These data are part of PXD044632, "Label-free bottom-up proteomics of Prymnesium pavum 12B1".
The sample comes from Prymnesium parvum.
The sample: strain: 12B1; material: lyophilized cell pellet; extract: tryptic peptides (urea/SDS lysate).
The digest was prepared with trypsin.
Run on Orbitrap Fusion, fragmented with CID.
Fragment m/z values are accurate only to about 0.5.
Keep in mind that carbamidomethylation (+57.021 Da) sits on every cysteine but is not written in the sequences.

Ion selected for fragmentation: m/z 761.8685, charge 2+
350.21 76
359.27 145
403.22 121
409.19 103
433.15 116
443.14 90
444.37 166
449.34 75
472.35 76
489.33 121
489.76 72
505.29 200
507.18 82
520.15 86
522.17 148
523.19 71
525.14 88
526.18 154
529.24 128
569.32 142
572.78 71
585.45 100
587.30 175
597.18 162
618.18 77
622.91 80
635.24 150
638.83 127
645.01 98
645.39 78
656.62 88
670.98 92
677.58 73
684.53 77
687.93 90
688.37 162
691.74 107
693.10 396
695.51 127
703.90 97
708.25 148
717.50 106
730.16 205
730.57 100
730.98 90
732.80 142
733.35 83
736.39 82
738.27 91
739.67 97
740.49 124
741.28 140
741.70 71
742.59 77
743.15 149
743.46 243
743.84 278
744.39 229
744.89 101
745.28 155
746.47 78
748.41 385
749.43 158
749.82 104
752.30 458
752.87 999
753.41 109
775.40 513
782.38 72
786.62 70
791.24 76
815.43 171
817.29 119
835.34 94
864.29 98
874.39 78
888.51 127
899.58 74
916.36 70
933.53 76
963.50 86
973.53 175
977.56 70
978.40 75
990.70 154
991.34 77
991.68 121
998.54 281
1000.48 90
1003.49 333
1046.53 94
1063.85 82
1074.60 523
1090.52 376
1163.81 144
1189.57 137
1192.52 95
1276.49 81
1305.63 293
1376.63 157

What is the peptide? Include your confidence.
GFEVSDLSNNELAK (firm)

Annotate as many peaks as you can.
688.37 y6
775.40 y7
888.51 y8
1003.49 y9
1090.52 y10
1189.57 y11
733.35 y13^2
433.15 b4
520.15 b5
635.24 b6
748.41 b7
835.34 b8
1192.52 b11
1305.63 b12
1376.63 b13
817.29 b8-H2O
752.87 prec-H2O^2
749.43 b7 isotope

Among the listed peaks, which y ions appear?
y6, y7, y8, y9, y10, y11 and y13.